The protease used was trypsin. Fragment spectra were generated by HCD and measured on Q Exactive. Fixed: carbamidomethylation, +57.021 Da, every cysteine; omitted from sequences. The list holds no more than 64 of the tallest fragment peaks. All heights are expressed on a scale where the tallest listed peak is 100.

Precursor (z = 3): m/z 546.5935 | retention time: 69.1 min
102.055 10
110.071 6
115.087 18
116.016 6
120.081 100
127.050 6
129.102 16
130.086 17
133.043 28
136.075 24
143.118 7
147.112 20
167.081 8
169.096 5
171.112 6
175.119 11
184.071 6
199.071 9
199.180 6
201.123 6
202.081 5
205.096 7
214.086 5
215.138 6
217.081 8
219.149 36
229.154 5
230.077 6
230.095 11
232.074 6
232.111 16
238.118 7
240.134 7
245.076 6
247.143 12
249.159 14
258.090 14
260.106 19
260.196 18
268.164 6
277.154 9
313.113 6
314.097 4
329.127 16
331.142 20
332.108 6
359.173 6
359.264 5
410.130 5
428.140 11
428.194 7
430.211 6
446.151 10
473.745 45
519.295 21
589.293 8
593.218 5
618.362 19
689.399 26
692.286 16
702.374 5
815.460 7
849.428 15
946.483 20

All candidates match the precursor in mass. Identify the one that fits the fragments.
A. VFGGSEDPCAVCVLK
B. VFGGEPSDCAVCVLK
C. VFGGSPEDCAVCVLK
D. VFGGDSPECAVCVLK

A, peptide VFGGSEDPCAVCVLK. Compare the matched b and y ions: 11 for A, 8 for B, 8 for C and 8 for D.

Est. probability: 0.99
Peak assignments: 120.081: immonium F, 473.745: y8²⁺, 219.149: a2, 133.043: immonium C(cam), 689.399: y6, 519.295: y4, 946.483: y8, 331.142: internal CAV, 147.112: y1, 618.362: y5, 260.106: internal VC, 260.196: y2, 130.086: y1-NH3, 232.111: internal VC-CO, 329.127: internal PCA, 129.102: y1-H2O, 692.286: b7, 849.428: y7, 258.090: internal PC, 247.143: b2, 230.095: internal PC-CO, 102.055: immonium E, 199.071: internal SE-H2O, 217.081: internal SE, 428.194: internal PCAV, 143.118: internal AV-CO, 205.096: internal FG, 332.108: internal SED, 430.211: b5-H2O, 359.173: internal VCV, 245.076: internal ED, 184.071: internal GGS-H2O, 232.074: internal CA, 171.112: internal AV, 202.081: internal GGS, 359.264: y3, 314.097: internal SED-H2O